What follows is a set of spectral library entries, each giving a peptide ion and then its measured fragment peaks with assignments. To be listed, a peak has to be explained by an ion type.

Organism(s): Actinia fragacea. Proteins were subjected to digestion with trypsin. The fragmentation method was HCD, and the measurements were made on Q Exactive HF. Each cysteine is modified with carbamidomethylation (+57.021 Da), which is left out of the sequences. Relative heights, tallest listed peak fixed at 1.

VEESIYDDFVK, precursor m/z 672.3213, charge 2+
1115.52,0.48 [y9]
1097.51,0.12 [y9-H2O]
986.48,0.37 [y8]
899.44,0.25 [y7]
786.36,0.62 [y6]
623.30,0.28 [y5]
541.19,0.13 [int. YDDF]
508.28,0.15 [y4]
394.12,0.17 [int. YDD]
393.25,0.14 [y3]
358.16,0.15 [b3]
259.09,0.14 [int. EE]
229.12,0.82 [b2]
201.12,1.00 [a2]
147.11,0.25 [y1]
136.08,0.29 [Imm-Y]
130.09,0.14 [y1-NH3]
129.10,0.29 [y1-H2O]
120.08,0.35 [Imm-F]
102.06,0.18 [Imm-E]
Assignment confidence: 99%